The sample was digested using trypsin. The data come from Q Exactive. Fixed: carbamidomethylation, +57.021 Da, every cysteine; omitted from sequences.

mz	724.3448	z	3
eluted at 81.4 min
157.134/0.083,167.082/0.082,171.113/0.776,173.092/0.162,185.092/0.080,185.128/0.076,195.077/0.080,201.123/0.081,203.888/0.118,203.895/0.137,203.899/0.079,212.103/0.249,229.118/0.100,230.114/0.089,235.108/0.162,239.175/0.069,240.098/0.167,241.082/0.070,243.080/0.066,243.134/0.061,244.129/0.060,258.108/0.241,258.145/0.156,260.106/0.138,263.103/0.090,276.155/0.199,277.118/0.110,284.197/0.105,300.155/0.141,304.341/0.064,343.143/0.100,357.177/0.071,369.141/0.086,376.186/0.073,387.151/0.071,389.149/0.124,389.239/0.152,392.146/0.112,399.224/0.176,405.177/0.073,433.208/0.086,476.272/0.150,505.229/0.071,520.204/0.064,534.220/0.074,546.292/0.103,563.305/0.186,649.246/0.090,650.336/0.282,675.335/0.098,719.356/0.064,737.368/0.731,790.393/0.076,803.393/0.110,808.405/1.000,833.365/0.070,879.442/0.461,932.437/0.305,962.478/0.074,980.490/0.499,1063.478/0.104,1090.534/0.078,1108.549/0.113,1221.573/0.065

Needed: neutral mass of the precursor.
Evaluating 3 × (m/z − 1.00728) gives 2170.013 Da.

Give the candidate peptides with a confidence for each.
VALDFEQEMQTAASSSSLEK 99%

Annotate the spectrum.
157.134 internal-AL-CO, 171.113 b2+, 173.092 internal-TA, 185.128 internal-AL, 201.123 internal-SL, 212.103 internal-QT-H2O, 229.118 internal-LD, 230.114 internal-QT, 235.108 internal-DF-CO, 240.098 internal-EQ-H2O, 243.134 internal-LE, 244.129 internal-TAA, 258.108 internal-EQ, 258.145 y2-H2O+, 260.106 internal-MQ, 263.103 internal-DF, 276.155 y2+, 277.118 internal-FE, 284.197 b3+, 300.155 internal-ALD, 369.141 internal-EQE-H2O, 376.186 internal-LDF, 387.151 internal-EQE, 389.149 internal-QEM, 389.239 y3+, 392.146 internal-DFE, 399.224 b4+, 405.177 internal-FEQ, 476.272 y4+, 505.229 internal-LDFE, 520.204 internal-DFEQ, 534.220 internal-FEQE, 546.292 b5+, 563.305 y5+, 650.336 y6+, 675.335 b6+, 719.356 y7-H2O+, 737.368 y7+, 790.393 y8-H2O+, 803.393 b7+, 808.405 y8+, 879.442 y9+, 932.437 b8+, 962.478 y10-H2O+, 980.490 y10+, 1063.478 b9+, 1090.534 y11-H2O+, 1108.549 y11+, 1221.573 y12-H2O+

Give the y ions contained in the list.
y2, y3, y4, y5, y6, y7, y8, y9, y10 and y11.

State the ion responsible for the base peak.
The signal at m/z 808.405 corresponds to y8+, namely the last 8 residues (ASSSSLEK), charge 1+.

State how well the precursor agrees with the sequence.
theoretical_mz=724.3439; error=+1.2 ppm.